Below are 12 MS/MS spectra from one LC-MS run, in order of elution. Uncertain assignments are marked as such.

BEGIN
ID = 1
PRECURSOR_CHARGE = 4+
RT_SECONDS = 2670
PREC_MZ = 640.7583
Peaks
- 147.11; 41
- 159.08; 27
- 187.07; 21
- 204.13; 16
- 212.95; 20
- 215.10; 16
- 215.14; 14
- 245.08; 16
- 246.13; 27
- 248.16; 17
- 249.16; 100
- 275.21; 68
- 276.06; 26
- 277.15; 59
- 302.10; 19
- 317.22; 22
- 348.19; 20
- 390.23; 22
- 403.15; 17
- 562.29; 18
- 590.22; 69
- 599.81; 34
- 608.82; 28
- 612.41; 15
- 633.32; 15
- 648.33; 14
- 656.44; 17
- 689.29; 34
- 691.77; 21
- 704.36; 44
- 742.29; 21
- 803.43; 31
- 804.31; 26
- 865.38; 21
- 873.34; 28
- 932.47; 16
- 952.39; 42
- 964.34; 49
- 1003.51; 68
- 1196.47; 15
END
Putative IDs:
1) KC[Carbamidomethyl]N[Deamidated]GEVDC[Carbamidomethyl]ITGEDESGC[Carbamidomethyl]EEDKK, 95%
Mods: carbamidomethylation on C2, deamidation on N3, carbamidomethylation on C8 and carbamidomethylation on C17
Assignments: 147.11 -> y1, 275.21 -> y2, 302.10 -> internal N[Deamidated]GE, 390.23 -> y3, 403.15 -> internal TGED, 590.22 -> b5, 648.33 -> y5, 689.29 -> b6, 691.77 -> y12²⁺, 742.29 -> y13²⁺, 804.31 -> b7, 865.38 -> y7, 952.39 -> y8, 964.34 -> b8, 1196.47 -> y10

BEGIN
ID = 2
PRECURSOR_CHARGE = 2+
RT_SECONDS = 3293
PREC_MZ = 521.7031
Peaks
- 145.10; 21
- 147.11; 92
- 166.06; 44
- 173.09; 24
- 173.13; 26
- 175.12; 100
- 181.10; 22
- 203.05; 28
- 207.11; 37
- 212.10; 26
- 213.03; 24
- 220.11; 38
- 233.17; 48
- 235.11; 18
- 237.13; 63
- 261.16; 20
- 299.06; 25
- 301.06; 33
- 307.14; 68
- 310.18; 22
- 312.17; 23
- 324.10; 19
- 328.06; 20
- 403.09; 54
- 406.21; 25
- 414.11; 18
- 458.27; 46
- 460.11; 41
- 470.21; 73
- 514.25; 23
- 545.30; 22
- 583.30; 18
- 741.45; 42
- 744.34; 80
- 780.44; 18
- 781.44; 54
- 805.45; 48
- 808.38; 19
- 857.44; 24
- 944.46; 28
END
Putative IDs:
1) C[Pyro-carbamidomethyl]SDGGIYC[Carbamidomethyl]K, 70%
Assignments: 147.11 -> y1, 203.05 -> a2, 213.03 -> b2-H2O, 307.14 -> y2, 328.06 -> b3-H2O, 403.09 -> b4, 460.11 -> b5, 470.21 -> y3, 583.30 -> y4

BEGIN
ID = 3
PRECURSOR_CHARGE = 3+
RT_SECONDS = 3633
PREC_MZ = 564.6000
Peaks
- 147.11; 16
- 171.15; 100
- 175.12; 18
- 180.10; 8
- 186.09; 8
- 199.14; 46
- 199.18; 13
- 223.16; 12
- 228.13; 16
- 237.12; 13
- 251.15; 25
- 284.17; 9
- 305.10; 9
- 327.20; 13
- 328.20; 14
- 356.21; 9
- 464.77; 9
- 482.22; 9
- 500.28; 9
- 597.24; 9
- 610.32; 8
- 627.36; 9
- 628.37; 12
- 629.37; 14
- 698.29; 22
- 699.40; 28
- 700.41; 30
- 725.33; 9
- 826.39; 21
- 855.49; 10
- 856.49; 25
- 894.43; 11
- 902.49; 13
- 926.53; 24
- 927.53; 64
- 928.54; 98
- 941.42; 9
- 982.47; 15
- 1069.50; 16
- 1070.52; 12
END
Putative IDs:
1) AGQTTYSGVTDC[Carbamidomethyl]FRK as its M+1 isotope, 90%
Mods: carbamidomethylation on C12
Assignments: 147.11 -> y1, 610.32 -> y4, 725.33 -> y5, 826.39 -> y6, 982.47 -> y8, 1069.50 -> y9

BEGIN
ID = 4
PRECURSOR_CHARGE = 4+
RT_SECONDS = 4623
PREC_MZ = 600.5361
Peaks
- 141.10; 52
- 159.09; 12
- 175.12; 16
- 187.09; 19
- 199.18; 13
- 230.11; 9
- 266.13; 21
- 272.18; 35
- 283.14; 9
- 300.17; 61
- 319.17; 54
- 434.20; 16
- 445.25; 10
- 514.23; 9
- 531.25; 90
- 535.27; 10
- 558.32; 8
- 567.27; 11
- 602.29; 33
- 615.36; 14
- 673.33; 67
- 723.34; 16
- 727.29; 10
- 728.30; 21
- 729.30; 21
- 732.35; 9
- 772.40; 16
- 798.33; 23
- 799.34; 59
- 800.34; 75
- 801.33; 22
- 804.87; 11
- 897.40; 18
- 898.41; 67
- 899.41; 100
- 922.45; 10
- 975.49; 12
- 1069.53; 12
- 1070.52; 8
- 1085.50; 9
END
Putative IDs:
1) KAHHDLGYFYGSSYVAAPDGSR as its M+1 isotope, 90%
Mods: none
Assignments: 175.12 -> y1, 266.13 -> y5²⁺, 319.17 -> y3, 434.20 -> y4, 514.23 -> y5-NH3, 531.25 -> y5, 535.27 -> b9²⁺, 602.29 -> y6, 673.33 -> y7, 723.34 -> b13-H2O²⁺, 732.35 -> b13²⁺, 772.40 -> y8, 804.87 -> b14-H2O²⁺, 922.45 -> b8, 1069.53 -> b9

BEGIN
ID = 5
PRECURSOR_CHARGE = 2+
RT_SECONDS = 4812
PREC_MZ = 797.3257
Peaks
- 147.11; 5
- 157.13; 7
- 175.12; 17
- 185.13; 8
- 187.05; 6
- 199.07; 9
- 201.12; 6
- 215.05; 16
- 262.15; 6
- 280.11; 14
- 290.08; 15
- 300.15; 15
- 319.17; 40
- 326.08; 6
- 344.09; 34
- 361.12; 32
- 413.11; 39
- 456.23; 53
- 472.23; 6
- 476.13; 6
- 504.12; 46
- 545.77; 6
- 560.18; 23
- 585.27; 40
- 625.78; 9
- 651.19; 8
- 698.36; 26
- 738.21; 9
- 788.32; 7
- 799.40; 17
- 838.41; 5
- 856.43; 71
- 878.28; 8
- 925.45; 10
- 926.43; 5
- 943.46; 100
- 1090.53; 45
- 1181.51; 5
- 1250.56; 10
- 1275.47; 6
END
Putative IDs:
1) C[Pyro-carbamidomethyl]AEC[Carbamidomethyl]FSGTIEHGSR, 75%
Assignments: 175.12 -> y1, 187.05 -> a2, 215.05 -> b2, 262.15 -> y2, 290.08 -> internal EC[Carbamidomethyl], 319.17 -> y3, 326.08 -> b3-H2O, 344.09 -> b3, 361.12 -> internal AEC[Carbamidomethyl], 456.23 -> y4, 472.23 -> y9²⁺, 476.13 -> a4, 504.12 -> b4, 545.77 -> y10²⁺, 585.27 -> y5, 625.78 -> y11²⁺, 651.19 -> b5, 698.36 -> y6, 738.21 -> b6, 788.32 -> prec-H2O²⁺, 799.40 -> y7, 838.41 -> y8-H2O, 856.43 -> y8, 878.28 -> b8-H2O, 925.45 -> y9-H2O, 926.43 -> y9-NH3, 943.46 -> y9, 1090.53 -> y10, 1250.56 -> y11, 1275.47 -> b11

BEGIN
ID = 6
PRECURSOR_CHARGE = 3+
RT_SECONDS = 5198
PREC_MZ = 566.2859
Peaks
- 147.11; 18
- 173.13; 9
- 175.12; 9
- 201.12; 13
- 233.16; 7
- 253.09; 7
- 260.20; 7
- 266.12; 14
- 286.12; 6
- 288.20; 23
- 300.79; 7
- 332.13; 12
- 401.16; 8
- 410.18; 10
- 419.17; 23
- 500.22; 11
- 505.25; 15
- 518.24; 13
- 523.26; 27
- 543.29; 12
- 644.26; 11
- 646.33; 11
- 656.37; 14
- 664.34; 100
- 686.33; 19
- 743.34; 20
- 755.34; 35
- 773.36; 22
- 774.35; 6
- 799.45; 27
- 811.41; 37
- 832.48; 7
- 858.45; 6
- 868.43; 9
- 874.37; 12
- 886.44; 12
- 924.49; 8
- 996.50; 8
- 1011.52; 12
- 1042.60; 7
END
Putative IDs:
1) HQGSLYSLFPD[Dehydrated]HSVK, 70%
2) HQGSLYSLFPDHS[Dehydrated]VK, 15%
The fragments leave the site open.
Assignments (first sequence): 147.11 -> y1, 173.13 -> internal SL-CO, 201.12 -> internal SL, 266.12 -> b2, 332.13 -> internal PD[Dehydrated]H, 410.18 -> b4, 419.17 -> internal PD[Dehydrated]HS, 505.25 -> b5-H2O, 518.24 -> internal PD[Dehydrated]HSV, 523.26 -> b5, 646.33 -> y6-H2O, 664.34 -> y6, 686.33 -> b6, 755.34 -> b7-H2O, 773.36 -> b7, 811.41 -> y7, 858.45 -> a8, 868.43 -> b8-H2O, 886.44 -> b8, 924.49 -> y8, 1011.52 -> y9

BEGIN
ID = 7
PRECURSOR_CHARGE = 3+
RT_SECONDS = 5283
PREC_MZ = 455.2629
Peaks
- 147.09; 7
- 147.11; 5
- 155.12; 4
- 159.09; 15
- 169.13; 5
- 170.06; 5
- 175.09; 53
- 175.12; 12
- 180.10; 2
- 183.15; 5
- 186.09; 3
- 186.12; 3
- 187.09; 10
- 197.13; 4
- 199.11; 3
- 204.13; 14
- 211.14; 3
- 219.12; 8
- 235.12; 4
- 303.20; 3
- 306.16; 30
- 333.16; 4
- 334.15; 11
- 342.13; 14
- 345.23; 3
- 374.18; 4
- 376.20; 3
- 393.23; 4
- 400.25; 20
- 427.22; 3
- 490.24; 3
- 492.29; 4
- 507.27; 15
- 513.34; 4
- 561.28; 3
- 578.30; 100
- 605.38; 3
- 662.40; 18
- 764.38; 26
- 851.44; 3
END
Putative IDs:
1) PHKDYPLIPVGK, 90%
Mods: none
Assignments: 147.11 -> y1, 186.12 -> y2-H2O, 204.13 -> y2, 235.12 -> b2, 303.20 -> y3, 400.25 -> y4, 513.34 -> y5, 851.44 -> b7

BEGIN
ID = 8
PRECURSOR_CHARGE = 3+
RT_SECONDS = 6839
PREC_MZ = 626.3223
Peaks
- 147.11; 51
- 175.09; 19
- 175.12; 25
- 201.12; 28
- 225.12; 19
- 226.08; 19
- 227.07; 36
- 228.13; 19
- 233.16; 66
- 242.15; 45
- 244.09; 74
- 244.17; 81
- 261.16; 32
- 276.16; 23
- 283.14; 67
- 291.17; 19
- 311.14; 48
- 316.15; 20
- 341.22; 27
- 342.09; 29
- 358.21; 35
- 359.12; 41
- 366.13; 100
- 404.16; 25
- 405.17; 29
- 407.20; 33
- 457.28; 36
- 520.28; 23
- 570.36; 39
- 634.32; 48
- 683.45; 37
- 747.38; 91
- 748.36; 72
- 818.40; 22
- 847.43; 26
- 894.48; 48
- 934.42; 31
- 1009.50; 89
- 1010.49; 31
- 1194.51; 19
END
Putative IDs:
1) LQEQNAIDMEIIVNPK plus a sodium ion in place of a proton (+21.982 Da), site not determined, 90%
Assignments: 147.11 -> y1, 225.12 -> b2-NH3, 242.15 -> b2, 244.17 -> y2, 358.21 -> y3, 457.28 -> y4, 570.36 -> y5, 683.45 -> y6, 818.40 -> y14²⁺, 934.42 -> b8, 1194.51 -> b10

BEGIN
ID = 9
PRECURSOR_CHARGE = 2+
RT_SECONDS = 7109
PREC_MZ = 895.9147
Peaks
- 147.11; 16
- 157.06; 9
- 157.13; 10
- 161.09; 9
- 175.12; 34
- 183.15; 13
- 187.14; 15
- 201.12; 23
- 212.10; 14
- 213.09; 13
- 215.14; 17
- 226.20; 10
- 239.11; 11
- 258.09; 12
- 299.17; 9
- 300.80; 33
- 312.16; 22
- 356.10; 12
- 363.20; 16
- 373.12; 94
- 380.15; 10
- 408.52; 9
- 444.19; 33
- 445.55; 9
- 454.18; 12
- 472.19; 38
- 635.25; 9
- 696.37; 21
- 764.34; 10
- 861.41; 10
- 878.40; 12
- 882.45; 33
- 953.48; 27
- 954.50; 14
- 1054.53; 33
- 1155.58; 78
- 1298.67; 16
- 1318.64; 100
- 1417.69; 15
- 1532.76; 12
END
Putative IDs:
1) C[Carbamidomethyl]PDVYTTAWAYVSTR as its M+1 isotope, 99%
Mods: carbamidomethylation on C1
Assignments: 175.12 -> y1, 213.09 -> internal PD, 258.09 -> b2, 312.16 -> internal PDV, 363.20 -> y3, 373.12 -> b3, 444.19 -> a4, 454.18 -> b4-H2O, 472.19 -> b4, 635.25 -> b5, 696.37 -> y6, 882.45 -> y7, 953.48 -> y8, 1054.53 -> y9, 1155.58 -> y10, 1318.64 -> y11, 1532.76 -> y13

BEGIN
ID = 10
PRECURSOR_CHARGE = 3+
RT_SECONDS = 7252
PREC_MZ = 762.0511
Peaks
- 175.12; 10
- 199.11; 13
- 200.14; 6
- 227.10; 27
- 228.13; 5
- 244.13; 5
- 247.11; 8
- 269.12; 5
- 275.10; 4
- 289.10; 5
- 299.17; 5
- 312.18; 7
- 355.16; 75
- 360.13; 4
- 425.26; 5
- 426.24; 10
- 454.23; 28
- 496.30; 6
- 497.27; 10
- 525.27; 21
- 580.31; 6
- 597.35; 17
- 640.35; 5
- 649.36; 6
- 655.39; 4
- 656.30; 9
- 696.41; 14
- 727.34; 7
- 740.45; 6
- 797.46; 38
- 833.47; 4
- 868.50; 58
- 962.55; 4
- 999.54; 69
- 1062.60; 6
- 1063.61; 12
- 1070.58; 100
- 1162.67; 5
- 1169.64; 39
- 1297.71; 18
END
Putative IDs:
1) [Glu->pyro-Glu]-EYDDNGEGITIFRPLHLANK, 30%
Assignments: 244.13 -> y2-NH3, 247.11 -> a2, 275.10 -> b2, 655.39 -> y11²⁺, 740.45 -> y13²⁺, 833.47 -> y15²⁺

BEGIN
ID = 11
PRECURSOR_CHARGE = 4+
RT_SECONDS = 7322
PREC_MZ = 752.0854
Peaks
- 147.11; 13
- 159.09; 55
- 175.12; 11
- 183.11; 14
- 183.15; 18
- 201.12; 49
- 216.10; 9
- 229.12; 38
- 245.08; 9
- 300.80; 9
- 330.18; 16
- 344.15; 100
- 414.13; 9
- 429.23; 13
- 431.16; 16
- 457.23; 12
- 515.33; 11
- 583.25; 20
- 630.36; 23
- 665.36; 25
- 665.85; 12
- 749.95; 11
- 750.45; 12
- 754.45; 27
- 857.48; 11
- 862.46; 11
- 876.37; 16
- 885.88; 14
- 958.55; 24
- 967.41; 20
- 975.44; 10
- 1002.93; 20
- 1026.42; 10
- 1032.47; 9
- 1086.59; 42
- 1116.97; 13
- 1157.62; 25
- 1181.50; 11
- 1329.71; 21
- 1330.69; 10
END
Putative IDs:
1) LDDLWEDIAYGLHDQGHSQNNPEGHSG as its M+1 isotope, 90%
Mods: none
Assignments: 159.09 -> imm. W, 201.12 -> a2, 229.12 -> b2, 245.08 -> internal ED, 344.15 -> b3, 429.23 -> a4, 431.16 -> internal WED, 457.23 -> b4, 583.25 -> y6, 885.88 -> y17²⁺, 967.41 -> y18²⁺, 1002.93 -> y19²⁺, 1026.42 -> y10, 1116.97 -> y21²⁺, 1181.50 -> y22²⁺

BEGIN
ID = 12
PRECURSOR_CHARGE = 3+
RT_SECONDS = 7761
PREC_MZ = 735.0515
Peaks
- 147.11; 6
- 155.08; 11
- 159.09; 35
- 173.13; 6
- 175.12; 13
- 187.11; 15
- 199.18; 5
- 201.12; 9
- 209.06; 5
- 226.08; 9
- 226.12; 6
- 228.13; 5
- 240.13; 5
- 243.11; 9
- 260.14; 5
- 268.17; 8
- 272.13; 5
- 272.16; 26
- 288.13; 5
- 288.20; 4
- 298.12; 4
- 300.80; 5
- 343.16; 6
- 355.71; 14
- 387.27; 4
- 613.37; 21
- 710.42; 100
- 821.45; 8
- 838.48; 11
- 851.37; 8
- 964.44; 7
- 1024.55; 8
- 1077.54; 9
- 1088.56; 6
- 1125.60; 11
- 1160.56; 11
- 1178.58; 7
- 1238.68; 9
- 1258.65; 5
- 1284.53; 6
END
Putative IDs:
1) NQQDLDHILTWQPPEVIR as its M+1 isotope, 99%
Mods: none
Assignments: 159.09 -> imm. W, 175.12 -> y1, 226.08 -> b2-NH3, 226.12 -> internal QP, 243.11 -> b2, 260.14 -> internal TW-CO, 288.13 -> internal TW, 288.20 -> y2, 355.71 -> y6²⁺, 387.27 -> y3, 613.37 -> y5, 710.42 -> y6, 821.45 -> y7-NH3, 838.48 -> y7, 851.37 -> b7, 964.44 -> b8, 1024.55 -> y8, 1077.54 -> b9, 1125.60 -> y9, 1160.56 -> b10-H2O, 1178.58 -> b10, 1238.68 -> y10

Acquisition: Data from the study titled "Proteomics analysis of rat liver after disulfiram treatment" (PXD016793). In terms of species, the sample is from Rattus norvegicus. Sample conditions: strain: Sprague-Dawley; material: liver; treatment: none (standard diet alone); dose: 0 mg/kg body weight; medium: standard diet; time: 12 weeks. Enzyme used for proteolysis: trypsin. Spectra were recorded on Q Exactive using HCD fragmentation.